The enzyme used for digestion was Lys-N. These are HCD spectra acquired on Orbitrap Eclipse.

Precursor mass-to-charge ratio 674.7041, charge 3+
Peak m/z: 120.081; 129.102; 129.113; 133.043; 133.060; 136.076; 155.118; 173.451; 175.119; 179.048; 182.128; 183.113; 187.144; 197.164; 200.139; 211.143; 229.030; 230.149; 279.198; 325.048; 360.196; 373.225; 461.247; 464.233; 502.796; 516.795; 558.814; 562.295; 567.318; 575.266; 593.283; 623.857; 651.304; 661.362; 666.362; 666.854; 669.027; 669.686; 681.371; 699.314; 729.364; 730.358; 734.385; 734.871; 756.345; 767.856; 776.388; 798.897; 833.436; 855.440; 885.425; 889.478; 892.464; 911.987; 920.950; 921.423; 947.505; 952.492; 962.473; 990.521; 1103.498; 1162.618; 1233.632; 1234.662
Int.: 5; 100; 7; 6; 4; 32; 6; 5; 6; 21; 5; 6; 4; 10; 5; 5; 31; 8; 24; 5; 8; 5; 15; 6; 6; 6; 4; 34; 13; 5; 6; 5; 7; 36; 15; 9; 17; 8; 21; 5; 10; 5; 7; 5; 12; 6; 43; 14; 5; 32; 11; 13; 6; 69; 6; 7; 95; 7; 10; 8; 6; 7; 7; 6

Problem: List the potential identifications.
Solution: KALLERTGYTLDVTTGQR
Reliability: 99%
Runners-up: none found

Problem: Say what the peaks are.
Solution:
129.113  Imm-R
136.076  Imm-Y
175.119  y1+
182.128  b2-H2O+
183.113  b2-NH3+
200.139  b2+
360.196  y3+
461.247  y4+
516.795  b9++
562.295  y5+
567.318  b10++
623.857  b11++
661.362  y6+
669.027  p-NH3+++
681.371  b12++
734.385  y13++
776.388  y7+
798.897  y14++
855.440  y15++
889.478  y8+
911.987  y16++
947.505  y17++
990.521  y9+

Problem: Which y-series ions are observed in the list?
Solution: y1, y3, y4, y5, y6, y7, y8, y9, y13, y14, y15, y16 and y17.

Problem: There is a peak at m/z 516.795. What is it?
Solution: m/z 516.795: b9++, the first 9 residues (KALLERTGY), charge 2+.

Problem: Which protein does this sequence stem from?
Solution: Heterogeneous nuclear ribonucleoprotein Q (SYNCRIP, O60506), residues 125 to 142 (not unique: other genes encoding it, 1).